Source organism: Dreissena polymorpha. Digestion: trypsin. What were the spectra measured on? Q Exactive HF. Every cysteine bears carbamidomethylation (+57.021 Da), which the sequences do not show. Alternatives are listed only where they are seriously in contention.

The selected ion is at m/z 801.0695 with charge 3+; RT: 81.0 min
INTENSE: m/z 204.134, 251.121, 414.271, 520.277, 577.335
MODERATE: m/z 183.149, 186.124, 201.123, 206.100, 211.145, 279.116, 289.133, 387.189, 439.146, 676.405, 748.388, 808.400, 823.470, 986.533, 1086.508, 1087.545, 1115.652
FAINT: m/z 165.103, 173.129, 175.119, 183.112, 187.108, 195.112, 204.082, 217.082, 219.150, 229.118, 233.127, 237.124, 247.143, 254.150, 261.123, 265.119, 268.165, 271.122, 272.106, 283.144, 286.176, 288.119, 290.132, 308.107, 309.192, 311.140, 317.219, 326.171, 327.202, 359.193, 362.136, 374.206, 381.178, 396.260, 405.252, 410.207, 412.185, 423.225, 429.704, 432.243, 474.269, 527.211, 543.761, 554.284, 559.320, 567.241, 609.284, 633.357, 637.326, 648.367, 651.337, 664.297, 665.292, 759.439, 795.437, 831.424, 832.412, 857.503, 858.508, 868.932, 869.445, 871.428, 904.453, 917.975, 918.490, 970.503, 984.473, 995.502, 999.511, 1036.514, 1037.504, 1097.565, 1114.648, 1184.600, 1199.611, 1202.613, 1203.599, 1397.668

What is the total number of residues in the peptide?
The peptide has 20 residues.

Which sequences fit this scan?
MFCKPPPIDLDTYFVYPIGK
Posterior probability: 0.99

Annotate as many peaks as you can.
183.149 internal-PI-CO | 186.124 y(2)-H2O | 187.108 y(2)-NH3 | 195.112 internal-PP | 204.134 y(2) | 211.145 internal-PI | 217.082 internal-DT | 219.150 internal-FV-CO | 229.118 internal-ID | 233.127 internal-YP-CO | 237.124 internal-TY-CO | 247.143 internal-FV | 251.121 a(2) | 261.123 internal-YP | 265.119 internal-TY | 268.165 internal-PIG | 279.116 b(2) | 283.144 internal-YF-CO | 289.133 internal-CK | 308.107 internal-FC | 311.140 internal-YF | 317.219 y(3) | 326.171 internal-PID | 374.206 internal-YPI | 381.178 b(6)^2 | 396.260 y(4)-H2O | 405.252 internal-PPPI | 410.207 internal-YFV | 412.185 internal-TYF | 414.271 y(4) | 423.225 internal-PPID | 429.704 b(7)^2 | 439.146 b(3) | 520.277 internal-PPPID | 527.211 internal-DTYF | 543.761 b(9)^2 | 554.284 internal-PIDLD | 567.241 b(4) | 577.335 y(5) | 633.357 internal-PPPIDL | 651.337 internal-PPIDLD | 664.297 b(5) | 676.405 y(6) | 823.470 y(7) | 869.445 y(15)^2 | 917.975 y(16)^2 | 986.533 y(8) | 1086.508 b(9) | 1184.600 y(10)-H2O | 1199.611 b(10) | 1202.613 y(10) | 1397.668 b(12)-H2O
Looks chimeric with: VTADVGSLVNVLAVDK (2+), giving 201.123 b(2) | 387.189 b(4) | 432.243 y(4) | 857.503 y(8) | 1114.648 y(11)